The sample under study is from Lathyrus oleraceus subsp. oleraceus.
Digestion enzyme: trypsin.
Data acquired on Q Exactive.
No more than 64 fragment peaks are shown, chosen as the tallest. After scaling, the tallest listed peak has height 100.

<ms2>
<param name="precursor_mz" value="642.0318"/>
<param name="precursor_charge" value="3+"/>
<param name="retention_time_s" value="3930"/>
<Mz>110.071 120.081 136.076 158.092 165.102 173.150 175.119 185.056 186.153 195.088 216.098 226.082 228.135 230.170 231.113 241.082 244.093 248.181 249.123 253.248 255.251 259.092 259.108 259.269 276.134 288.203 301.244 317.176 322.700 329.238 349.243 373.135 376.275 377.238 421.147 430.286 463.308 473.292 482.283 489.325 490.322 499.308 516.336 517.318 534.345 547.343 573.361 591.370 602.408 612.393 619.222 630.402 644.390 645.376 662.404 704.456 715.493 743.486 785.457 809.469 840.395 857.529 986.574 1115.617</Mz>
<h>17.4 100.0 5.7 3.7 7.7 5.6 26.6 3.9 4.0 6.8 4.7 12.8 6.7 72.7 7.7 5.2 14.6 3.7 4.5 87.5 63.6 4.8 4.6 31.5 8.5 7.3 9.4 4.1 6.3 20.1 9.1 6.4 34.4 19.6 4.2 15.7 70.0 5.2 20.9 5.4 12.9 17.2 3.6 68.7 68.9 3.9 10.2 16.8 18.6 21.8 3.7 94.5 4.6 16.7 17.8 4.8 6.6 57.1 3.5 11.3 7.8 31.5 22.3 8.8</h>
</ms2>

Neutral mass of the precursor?
Neutral mass = 3 × (m/z − 1.00728) = 1923.074 Da.

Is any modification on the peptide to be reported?
The answer is yes: a TMT 6/10/11-plex tag on the N-terminus and a TMT 6/10/11-plex tag on K13.

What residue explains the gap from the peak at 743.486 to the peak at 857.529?
With a residue mass of 114.043, asparagine (N) matches the gap of 114.043.

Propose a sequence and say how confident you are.
(+229.16)-VTSILNEEFQASK(+229.16) (firm)

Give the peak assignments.
376.275 (y1+) | 463.308 (y2+) | 534.345 (y3+) | 662.404 (y4+) | 809.469 (y5+) | 329.238 (b1+) | 430.286 (b2+) | 517.318 (b3+) | 630.402 (b4+) | 743.486 (b5+) | 857.529 (b6+) | 986.574 (b7+) | 1115.617 (b8+) | 516.336 (y3-H2O+) | 644.390 (y4-H2O+) | 645.376 (y4-NH3+) | 322.700 (y4-H2O++) | 499.308 (b3-H2O+) | 612.393 (b4-H2O+) | 301.244 (a1+) | 489.325 (a3+) | 602.408 (a4+) | 715.493 (a5+) | 216.098 (internal-NE-CO) | 226.082 (internal-NE-H2O) | 228.135 (internal-LN) | 241.082 (internal-EE-H2O) | 244.093 (internal-NE) | 259.092 (internal-EE) | 276.134 (internal-FQ) | 373.135 (internal-NEE) | 120.081 (imm. F) | 230.170 (whole tag)

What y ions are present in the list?
y1, y2, y3, y4 and y5.

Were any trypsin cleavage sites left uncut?
Count: 0.

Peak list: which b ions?
b1, b2, b3, b4, b5, b6, b7 and b8.

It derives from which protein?
2-oxoglutarate dehydrogenase, mitochondrial (KIW84_035600, A0A9D4Y1Z3, Pisum sativum), residues 553 to 565.